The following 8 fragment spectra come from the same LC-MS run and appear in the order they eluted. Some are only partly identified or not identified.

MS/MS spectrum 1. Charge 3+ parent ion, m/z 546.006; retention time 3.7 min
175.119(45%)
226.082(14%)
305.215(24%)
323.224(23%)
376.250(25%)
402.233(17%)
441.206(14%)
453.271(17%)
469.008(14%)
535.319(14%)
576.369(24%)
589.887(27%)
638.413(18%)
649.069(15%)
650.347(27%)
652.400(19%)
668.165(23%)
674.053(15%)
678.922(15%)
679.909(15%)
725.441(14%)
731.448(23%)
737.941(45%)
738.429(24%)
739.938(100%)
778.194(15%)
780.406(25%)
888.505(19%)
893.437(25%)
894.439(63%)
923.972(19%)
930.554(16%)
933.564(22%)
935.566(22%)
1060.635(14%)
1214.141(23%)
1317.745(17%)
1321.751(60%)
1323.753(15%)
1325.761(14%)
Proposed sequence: [+304.2071]-ASILGK[+304.2071]PADR
Posterior probability: 98%
Calculated monoisotopic mass: 1634.9965 Da
Explained peaks: y1 at 175.119, y7 at 1060.635, b1 at 376.250, b3 at 576.369, b6++ at 589.887, b7++ at 638.413, b9++ at 731.448, y4-NH3 at 441.206, cleaved tag at 305.215

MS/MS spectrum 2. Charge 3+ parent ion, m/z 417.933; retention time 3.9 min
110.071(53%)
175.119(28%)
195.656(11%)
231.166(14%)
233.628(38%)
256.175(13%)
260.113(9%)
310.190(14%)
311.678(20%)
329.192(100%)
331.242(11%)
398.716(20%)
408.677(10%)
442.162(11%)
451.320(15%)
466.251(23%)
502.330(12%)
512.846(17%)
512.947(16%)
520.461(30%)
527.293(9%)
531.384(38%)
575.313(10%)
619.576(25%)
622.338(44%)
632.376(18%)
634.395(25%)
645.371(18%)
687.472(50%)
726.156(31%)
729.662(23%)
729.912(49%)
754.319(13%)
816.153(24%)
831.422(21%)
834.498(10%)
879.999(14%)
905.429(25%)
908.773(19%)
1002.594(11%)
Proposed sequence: [+304.2071]-LLVGVHGPR
Posterior probability: 99%
Calculated monoisotopic mass: 1250.7784 Da
Explained peaks: y1 at 175.119, y3 at 329.192, y4 at 466.251, y4++ at 233.628, y6 at 622.338, y6++ at 311.678, y8 at 834.498, b2 at 531.384, b4 at 687.472, Imm-H at 110.071

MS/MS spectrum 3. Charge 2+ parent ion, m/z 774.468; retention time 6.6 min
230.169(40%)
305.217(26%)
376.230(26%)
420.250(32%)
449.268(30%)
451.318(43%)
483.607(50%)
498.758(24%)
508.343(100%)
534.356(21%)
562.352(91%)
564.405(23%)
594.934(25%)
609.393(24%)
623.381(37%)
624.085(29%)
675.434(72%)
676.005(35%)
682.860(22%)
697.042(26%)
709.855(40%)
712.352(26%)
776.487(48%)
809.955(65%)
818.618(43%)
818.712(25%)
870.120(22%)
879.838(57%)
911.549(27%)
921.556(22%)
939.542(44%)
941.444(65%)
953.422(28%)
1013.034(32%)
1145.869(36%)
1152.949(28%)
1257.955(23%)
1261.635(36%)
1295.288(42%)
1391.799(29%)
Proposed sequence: [+304.2071]-SGLLTYTGK[+304.2071]
Posterior probability: 99%
Calculated monoisotopic mass: 1546.9216 Da
Explained peaks: y1 at 451.318, y2 at 508.343, y3 at 609.393, b2 at 449.268, b3 at 562.352, b4 at 675.434, b5 at 776.487, b6 at 939.542, a3 at 534.356, a6 at 911.549, cleaved tag at 305.217

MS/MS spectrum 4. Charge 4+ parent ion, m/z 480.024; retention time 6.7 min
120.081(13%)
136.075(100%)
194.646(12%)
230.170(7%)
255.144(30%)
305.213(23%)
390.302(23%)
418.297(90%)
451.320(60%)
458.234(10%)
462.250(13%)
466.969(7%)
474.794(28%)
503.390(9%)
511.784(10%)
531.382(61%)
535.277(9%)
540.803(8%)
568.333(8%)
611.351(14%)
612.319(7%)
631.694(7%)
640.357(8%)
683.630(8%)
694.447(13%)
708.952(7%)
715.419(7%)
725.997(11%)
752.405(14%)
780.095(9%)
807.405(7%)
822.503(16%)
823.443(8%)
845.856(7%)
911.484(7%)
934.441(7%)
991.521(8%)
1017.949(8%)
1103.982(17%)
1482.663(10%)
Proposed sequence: [+304.2071]-IIYGGSVT[-18.0106]GATC[+57.0215]K[+304.2071]
Posterior probability: 20%
Other possibilities: [+304.2071]-IIYGGSVTGAT[-18.0106]C[+57.0215]K[+304.2071], 20%
Explained peaks for the first candidate: y1 at 451.320, y2 at 611.351, y6++ at 462.250, y7++ at 511.784, y10++ at 612.319, b1 at 418.297, b2 at 531.382, b3 at 694.447, a1 at 390.302, a2 at 503.390, Imm-Y at 136.075, cleaved tag at 305.213

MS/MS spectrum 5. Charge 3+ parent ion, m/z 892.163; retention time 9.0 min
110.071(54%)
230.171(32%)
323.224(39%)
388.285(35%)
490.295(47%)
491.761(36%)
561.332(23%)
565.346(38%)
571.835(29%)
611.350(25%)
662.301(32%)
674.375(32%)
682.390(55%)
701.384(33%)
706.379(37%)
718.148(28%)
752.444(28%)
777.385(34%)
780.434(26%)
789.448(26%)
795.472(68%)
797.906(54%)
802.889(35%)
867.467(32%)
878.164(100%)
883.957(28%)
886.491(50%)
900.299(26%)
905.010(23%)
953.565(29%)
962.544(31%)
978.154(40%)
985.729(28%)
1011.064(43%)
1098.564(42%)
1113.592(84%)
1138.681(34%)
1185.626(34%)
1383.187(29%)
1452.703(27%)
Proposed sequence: [+304.2071]-ANPNARALN[+0.9840]GFTPLHIAC[+57.0215]K[+304.2071]
Posterior probability: 70%
Explained peaks: y2 at 611.350, y3 at 682.390, y4 at 795.472, y7++ at 571.835, b2 at 490.295, b4 at 701.384, p-NH3+++ at 886.491, Imm-H at 110.071

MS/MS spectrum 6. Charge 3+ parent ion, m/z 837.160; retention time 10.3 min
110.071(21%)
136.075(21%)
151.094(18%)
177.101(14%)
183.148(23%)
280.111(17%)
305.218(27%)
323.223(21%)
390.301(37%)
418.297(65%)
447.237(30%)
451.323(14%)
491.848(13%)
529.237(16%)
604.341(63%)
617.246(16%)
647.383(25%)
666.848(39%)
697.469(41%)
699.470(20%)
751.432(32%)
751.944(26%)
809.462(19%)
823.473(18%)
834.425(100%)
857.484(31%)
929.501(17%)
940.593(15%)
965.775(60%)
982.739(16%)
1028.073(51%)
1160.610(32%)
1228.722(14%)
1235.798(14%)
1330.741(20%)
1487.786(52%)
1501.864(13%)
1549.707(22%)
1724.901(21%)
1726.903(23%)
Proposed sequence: [+304.2071]-ILPAPPDC[+57.0215]FPDK[+304.2071]VK[+304.2071]
Posterior probability: 80%
Explained peaks: y1 at 451.323, y3++ at 491.848, y7 at 1501.864, y7++ at 751.432, y9++ at 857.484, b1 at 418.297, b4 at 699.470, a1 at 390.301

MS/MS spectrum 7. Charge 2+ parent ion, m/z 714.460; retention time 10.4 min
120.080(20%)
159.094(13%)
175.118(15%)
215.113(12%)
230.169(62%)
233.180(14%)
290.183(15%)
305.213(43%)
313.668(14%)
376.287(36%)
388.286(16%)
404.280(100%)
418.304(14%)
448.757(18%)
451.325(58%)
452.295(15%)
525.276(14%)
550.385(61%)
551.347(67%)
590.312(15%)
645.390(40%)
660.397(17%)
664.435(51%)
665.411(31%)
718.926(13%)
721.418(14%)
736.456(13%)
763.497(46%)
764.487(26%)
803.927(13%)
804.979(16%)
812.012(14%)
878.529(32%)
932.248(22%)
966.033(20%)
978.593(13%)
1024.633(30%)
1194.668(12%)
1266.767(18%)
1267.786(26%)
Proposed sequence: [+304.2071]-VFIVDVK[+304.2071]
Posterior probability: 99%
Calculated monoisotopic mass: 1426.9045 Da
Explained peaks: y1 at 451.325, y2 at 550.385, y3 at 665.411, y4 at 764.487, y6 at 1024.633, b1 at 404.280, b2 at 551.347, b3 at 664.435, b4 at 763.497, b5 at 878.529, a1 at 376.287, Imm-F at 120.080, cleaved tag at 305.213

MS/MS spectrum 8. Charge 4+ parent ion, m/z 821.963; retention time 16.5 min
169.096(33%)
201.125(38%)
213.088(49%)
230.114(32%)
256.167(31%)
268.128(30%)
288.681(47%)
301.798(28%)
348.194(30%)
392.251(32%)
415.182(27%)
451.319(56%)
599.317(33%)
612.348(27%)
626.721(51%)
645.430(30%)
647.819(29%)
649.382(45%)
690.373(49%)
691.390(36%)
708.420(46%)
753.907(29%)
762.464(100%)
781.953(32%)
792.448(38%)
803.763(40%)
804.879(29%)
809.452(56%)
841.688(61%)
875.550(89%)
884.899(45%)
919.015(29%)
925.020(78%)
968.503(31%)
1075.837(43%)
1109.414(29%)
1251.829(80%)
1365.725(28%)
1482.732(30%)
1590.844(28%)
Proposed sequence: [+304.2071]-SLSGLLPAQTSLEYALLDAVTQQEK[+304.2071] with an M+1 precursor
Posterior probability: 90%
Calculated monoisotopic mass: 3282.8208 Da
Explained peaks: y1 at 451.319, y3 at 708.420, b4 at 649.382, b5 at 762.464, b6 at 875.550, y3-NH3 at 691.390, internal YAL at 348.194

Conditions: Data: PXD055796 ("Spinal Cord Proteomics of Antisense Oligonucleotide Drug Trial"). Material from Homo sapiens was analysed. The sample: run type: fraction series; material: spinal cord tissue; extract: high-pH reversed-phase peptide fraction; fraction: 23. Digest: trypsin. Instrument: Orbitrap Astral; fragmentation: HCD.